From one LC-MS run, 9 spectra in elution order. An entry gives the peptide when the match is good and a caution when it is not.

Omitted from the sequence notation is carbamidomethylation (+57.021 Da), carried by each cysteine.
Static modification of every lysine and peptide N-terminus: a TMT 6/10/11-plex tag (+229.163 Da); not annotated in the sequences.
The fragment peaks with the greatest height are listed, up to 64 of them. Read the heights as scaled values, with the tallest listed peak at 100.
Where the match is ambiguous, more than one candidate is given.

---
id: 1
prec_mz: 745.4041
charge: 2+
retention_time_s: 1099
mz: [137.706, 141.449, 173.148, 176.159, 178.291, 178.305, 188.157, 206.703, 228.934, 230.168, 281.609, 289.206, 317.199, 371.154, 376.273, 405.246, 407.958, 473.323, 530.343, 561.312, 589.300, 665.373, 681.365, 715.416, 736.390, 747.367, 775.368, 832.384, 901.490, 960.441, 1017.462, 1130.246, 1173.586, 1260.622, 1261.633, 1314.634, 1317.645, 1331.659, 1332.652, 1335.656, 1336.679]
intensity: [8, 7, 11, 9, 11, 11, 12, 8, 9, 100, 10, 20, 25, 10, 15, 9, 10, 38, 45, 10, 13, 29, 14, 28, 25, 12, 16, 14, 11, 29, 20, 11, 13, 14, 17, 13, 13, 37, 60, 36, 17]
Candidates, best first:
* SSGGAGEGQGPK	99%
Molecular formula: C56[13C]8H106N16[15N]2O22; Calculated mass: 1488.7938 Da; Error: -0.1 ppm; Intensity explained: 51%; Neutral mass: 1488.794 Da; Cleavage: one end was not made by the enzyme
Peak labels:
mz,ion
376.273,y1
473.323,y2
530.343,y3
715.416,y5
901.490,y7
1173.586,y11
317.199,b1
589.300,b5
775.368,b7
832.384,b8
960.441,b9
1017.462,b10
289.206,a1
561.312,a5
736.390,precursor-H2O++
230.168,whole tag

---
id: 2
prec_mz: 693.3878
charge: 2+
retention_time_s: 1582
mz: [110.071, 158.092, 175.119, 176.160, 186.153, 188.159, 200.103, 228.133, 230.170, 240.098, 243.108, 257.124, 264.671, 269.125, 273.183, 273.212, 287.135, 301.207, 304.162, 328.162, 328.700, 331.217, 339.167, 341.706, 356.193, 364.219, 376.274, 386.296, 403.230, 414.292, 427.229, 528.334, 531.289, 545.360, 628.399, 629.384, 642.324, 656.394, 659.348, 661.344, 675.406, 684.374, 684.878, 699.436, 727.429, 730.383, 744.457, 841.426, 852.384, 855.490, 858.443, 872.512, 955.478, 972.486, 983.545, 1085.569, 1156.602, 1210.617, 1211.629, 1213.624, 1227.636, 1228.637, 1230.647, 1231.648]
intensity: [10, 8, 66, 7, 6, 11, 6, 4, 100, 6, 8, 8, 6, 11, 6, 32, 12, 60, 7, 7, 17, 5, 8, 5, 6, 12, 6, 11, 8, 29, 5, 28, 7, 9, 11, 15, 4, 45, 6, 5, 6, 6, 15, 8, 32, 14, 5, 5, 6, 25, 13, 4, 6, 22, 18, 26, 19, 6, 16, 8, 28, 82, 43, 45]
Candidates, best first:
* ALNQAQQVER	99%
Molecular formula: C55[13C]4H101N18[15N]O19; Calculated mass: 1384.7626 Da; Error: -1.1 ppm; Intensity explained: 60%; Neutral mass: 1384.761 Da; Cleavage: one end was not made by the enzyme
Peak labels:
mz,ion
175.119,y1
304.162,y2
403.230,y3
531.289,y4
659.348,y5
730.383,y6
858.443,y7
972.486,y8
1085.569,y9
301.207,b1
414.292,b2
528.334,b3
656.394,b4
727.429,b5
855.490,b6
983.545,b7
158.092,y1-NH3
287.135,y2-NH3
642.324,y5-NH3
273.212,a1
386.296,a2
628.399,a4
699.436,a5
684.878,precursor-NH3++
200.103,int(QA)
228.133,int(LN)
243.108,int(NQ)
257.124,int(QQ)
328.162,int(QAQ)
356.193,int(LNQ)
427.229,int(LNQA)
230.170,whole tag

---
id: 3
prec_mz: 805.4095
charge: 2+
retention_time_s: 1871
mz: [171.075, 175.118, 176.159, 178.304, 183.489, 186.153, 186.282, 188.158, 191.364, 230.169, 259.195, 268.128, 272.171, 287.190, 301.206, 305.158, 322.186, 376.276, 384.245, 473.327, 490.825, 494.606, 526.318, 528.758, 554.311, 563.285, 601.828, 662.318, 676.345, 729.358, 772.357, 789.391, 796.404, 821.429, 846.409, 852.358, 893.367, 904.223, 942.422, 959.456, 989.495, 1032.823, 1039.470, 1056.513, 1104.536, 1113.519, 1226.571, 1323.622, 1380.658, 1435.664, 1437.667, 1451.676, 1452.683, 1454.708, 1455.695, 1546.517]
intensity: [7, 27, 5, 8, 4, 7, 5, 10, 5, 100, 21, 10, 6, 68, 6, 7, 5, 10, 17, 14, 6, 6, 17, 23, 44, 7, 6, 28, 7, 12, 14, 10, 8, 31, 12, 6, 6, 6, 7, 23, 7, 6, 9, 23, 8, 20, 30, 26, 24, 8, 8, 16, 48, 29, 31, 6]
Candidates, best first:
* GPP(+15.99)GPP(+15.99)GP(+15.99)P(+15.99)GPSFR	85%
Molecular formula: C69[13C]4H109N18[15N]O22; Calculated mass: 1608.8099 Da; Error: -3.4 ppm; Intensity explained: 66%; Neutral mass: 1608.804 Da
Peak labels:
mz,ion
175.118,y1
322.186,y2
563.285,y5
676.345,y6
789.391,y7
846.409,y8
959.456,y9
1056.513,y10
528.758,y10++
1113.519,y11
1226.571,y12
1323.622,y13
662.318,y13++
287.190,b1
384.245,b2
554.311,b4
821.429,b7
1104.536,b10
305.158,y2-NH3
772.357,y7-NH3
942.422,y9-NH3
1039.470,y10-NH3
259.195,a1
526.318,a4
796.404,precursor-H2O++
171.075,int(P(+15.99)G)
268.128,int(PP(+15.99)G)
230.169,whole tag

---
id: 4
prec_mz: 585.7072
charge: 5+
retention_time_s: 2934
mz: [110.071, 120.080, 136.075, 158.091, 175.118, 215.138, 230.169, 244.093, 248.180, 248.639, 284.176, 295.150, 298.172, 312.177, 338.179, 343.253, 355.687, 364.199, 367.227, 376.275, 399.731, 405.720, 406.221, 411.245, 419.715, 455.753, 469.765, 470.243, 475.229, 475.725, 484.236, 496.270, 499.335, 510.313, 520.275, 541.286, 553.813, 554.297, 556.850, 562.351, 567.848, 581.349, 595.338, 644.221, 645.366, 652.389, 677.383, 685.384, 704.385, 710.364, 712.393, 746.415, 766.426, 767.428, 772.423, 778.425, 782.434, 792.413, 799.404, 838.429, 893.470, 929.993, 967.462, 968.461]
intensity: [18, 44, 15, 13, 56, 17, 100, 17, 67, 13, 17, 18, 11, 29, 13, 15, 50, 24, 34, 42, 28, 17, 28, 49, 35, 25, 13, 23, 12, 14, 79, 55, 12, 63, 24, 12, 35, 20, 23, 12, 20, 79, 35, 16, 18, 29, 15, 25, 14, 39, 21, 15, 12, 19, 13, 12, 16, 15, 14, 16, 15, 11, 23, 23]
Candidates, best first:
* HEVDQELTDGFKN(+0.98)GQNAAVVHR via the M+1 peak	75%
* HEVDQELTDGFKNGQ(+0.98)NAAVVHR via the M+1 peak	10%
Neutral mass: 2923.500 Da (M+1 peak)
Peak labels under the best match:
mz,ion
175.118,y1
312.177,y2
411.245,y3
510.313,y4
581.349,y5
652.389,y6
766.426,y7
712.393,y11++
367.227,b1
496.270,b2
248.639,b2++
595.338,b3
298.172,b3++
710.364,b4
355.687,b4++
838.429,b5
419.715,b5++
967.462,b6
484.236,b6++
158.091,y1-NH3
295.150,y2-NH3
475.229,b6-H2O++
475.725,b6-NH3++
215.138,int(LT)
244.093,int(DQ)
562.351,int(GFK)
677.383,int(DGFK)
110.071,imm H
120.080,imm F
230.169,whole tag
767.428,y7 13C
968.461,b6 13C

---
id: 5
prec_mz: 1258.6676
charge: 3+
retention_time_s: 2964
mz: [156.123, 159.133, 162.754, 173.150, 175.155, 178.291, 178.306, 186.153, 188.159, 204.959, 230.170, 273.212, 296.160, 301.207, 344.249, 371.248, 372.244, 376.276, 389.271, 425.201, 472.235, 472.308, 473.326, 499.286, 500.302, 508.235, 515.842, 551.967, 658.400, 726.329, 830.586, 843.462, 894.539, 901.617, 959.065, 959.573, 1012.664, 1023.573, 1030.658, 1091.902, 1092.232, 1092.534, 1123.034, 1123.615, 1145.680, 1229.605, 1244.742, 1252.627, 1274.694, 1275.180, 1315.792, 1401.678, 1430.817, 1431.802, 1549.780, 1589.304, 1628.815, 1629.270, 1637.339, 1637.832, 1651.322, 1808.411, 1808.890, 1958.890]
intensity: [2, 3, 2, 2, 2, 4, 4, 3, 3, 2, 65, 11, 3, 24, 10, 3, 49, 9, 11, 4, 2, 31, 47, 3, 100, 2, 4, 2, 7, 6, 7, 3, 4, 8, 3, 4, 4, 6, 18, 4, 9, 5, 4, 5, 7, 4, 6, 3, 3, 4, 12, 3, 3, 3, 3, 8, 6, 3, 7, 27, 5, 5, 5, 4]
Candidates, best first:
* AAQPPTETAESSQAEEEKDAVDEAKPK via the M+1 peak	95%
Molecular formula: C150[13C]16H270N36[15N]4O58; Calculated mass: 3771.9826 Da; Intensity explained: 82%; Neutral mass: 3772.981 Da (M+1 peak)
Peak labels:
mz,ion
376.276,y1
473.326,y2
830.586,y3
901.617,y4
1030.658,y5
515.842,y5++
1145.680,y6
1244.742,y7
1315.792,y8
658.400,y8++
1430.817,y9
894.539,y10++
959.065,y11++
1023.573,y12++
1123.615,y14++
1274.694,y17++
1637.339,y24++
1091.902,y24+++
301.207,b1
372.244,b2
500.302,b3
1229.605,b19++
1012.664,y5-H2O
1628.815,y24-NH3++
273.212,a1
344.249,a2
472.308,a3
296.160,int(PPT)
425.201,int(PPTE)
230.170,whole tag
959.573,y11++ 13C
1092.232,y24+++ 13C
1637.832,y24++ 13C

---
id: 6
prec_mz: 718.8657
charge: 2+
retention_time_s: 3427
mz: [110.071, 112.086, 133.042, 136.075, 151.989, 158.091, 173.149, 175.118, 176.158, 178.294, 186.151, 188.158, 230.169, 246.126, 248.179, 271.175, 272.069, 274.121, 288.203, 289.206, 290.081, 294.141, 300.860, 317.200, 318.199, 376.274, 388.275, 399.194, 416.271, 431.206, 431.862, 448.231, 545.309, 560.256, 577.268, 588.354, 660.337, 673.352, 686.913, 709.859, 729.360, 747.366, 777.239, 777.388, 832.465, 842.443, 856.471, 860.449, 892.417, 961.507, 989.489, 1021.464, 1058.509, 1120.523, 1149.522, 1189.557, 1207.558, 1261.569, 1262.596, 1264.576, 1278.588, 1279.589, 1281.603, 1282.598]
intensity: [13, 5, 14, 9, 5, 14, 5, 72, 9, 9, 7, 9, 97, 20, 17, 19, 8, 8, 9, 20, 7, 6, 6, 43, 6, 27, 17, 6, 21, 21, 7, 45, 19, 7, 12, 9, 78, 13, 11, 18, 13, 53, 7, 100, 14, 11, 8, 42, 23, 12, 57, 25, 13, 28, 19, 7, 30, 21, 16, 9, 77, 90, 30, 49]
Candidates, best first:
* SVEDSLECLR	99%
Molecular formula: C56[13C]4H102N15[15N]O22S; Calculated mass: 1435.7180 Da; Error: -0.8 ppm; Intensity explained: 64%; Neutral mass: 1435.717 Da; Cleavage: one end was not made by the enzyme
Peak labels:
mz,ion
175.118,y1
288.203,y2
448.231,y3
577.268,y4
777.388,y6
892.417,y7
1021.464,y8
1120.523,y9
317.200,b1
416.271,b2
545.309,b3
660.337,b4
747.366,b5
860.449,b6
989.489,b7
1149.522,b8
1262.596,b9
158.091,y1-NH3
271.175,y2-NH3
431.206,y3-NH3
729.360,b5-H2O
842.443,b6-H2O
289.206,a1
388.275,a2
709.859,precursor-H2O++
246.126,int(CL-CO)
272.069,int(EC-H2O)
274.121,int(CL)
290.081,int(EC)
112.086,imm R-NH3
133.042,imm C(cam)
230.169,whole tag

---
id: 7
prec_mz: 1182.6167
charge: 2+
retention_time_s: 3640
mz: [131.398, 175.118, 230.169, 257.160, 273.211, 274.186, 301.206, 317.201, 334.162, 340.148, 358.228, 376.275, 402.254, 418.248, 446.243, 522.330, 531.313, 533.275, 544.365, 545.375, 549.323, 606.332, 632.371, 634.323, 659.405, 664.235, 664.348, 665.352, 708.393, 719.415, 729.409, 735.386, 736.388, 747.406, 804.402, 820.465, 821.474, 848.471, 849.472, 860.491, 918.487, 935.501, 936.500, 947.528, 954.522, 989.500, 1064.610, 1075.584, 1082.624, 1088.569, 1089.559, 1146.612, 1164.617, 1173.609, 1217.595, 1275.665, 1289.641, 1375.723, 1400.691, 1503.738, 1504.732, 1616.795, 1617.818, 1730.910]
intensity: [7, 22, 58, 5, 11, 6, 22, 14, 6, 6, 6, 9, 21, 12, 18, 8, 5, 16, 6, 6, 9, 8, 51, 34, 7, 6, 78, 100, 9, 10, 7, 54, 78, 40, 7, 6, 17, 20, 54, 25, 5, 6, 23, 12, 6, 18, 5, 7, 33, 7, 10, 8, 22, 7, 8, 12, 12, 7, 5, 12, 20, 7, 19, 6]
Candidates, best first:
* SESTLLSQAEVGQGDASTVVR via the M+1 peak	99%
Molecular formula: C95[13C]4H168N27[15N]O38; Calculated mass: 2362.2179 Da; Intensity explained: 37%; Neutral mass: 2363.219 Da (M+1 peak)
Peak labels:
mz,ion
175.118,y1
274.186,y2
632.371,y6
989.500,y10
1088.569,y11
1217.595,y12
1503.738,y15
317.201,b1
446.243,b2
533.275,b3
634.323,b4
747.406,b5
860.491,b6
947.528,b7
1075.584,b8
1146.612,b9
1275.665,b10
257.160,y2-NH3
418.248,a2
606.332,a4
719.415,a5
1173.609,precursor-NH3++
230.169,whole tag
1504.732,y15 13C

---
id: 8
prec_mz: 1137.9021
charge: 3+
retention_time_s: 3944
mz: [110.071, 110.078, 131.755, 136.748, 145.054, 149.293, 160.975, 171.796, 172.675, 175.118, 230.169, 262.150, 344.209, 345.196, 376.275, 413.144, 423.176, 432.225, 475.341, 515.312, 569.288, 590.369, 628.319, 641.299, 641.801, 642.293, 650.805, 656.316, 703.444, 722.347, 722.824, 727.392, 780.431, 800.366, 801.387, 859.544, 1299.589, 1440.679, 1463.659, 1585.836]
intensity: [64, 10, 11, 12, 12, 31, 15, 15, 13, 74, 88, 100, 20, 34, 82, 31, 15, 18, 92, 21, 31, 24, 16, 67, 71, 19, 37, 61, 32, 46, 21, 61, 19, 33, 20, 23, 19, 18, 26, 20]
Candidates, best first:
* DSHSPEGSTATYHLLGPQ(+0.98)EEGEGVLDVK	70%
* DSHSPEGSTATYHLLGPQEEGEGVLDVK via the M+1 peak	15%
Neutral mass: 3410.684 Da
Peak labels under the best match:
mz,ion
376.275,y1
475.341,y2
590.369,y3
703.444,y4
859.544,y6
345.196,b1
432.225,b2
569.288,b3
656.316,b4
1299.589,b11
800.366,b13++
641.299,b11-H2O++
722.824,b12-H2O++
628.319,a4
110.071,imm H
230.169,whole tag
641.801,b11-H2O++ 13C

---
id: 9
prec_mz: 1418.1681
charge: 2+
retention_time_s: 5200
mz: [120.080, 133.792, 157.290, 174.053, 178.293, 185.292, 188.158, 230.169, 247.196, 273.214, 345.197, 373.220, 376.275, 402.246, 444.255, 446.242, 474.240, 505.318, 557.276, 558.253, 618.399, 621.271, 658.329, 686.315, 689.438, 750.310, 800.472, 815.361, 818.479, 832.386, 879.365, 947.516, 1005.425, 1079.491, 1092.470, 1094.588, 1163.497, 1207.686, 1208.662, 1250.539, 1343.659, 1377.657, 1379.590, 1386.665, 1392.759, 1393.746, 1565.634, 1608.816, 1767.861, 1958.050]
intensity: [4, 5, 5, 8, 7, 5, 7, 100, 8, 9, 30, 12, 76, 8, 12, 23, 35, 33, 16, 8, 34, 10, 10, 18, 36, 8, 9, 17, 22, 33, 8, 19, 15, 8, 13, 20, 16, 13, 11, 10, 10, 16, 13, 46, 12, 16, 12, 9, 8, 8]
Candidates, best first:
* DEMEEWSASEAMLFEEALEK via the M+3 peak	90%
Molecular formula: C118[13C]8H192N24[15N]2O43S2; Calculated mass: 2831.3287 Da; Intensity explained: 52%; Neutral mass: 2834.322 Da (M+3 peak)
Peak labels:
mz,ion
376.275,y1
505.318,y2
618.399,y3
689.438,y4
818.479,y5
947.516,y6
1094.588,y7
1207.686,y8
345.197,b1
474.240,b2
800.472,y5-H2O
1608.816,y12-NH3
446.242,a2
120.080,imm F
230.169,whole tag

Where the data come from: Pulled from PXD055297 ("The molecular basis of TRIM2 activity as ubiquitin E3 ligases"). Species in the dataset: Homo sapiens and Mus musculus. Recorded for this sample: method: TMT isobaric labelling, high pH reversed-phase fractionation, nanoLC-MS/MS DDA; fraction: fraction 7. The proteins had been digested by trypsin. Fragment ions were generated by HCD.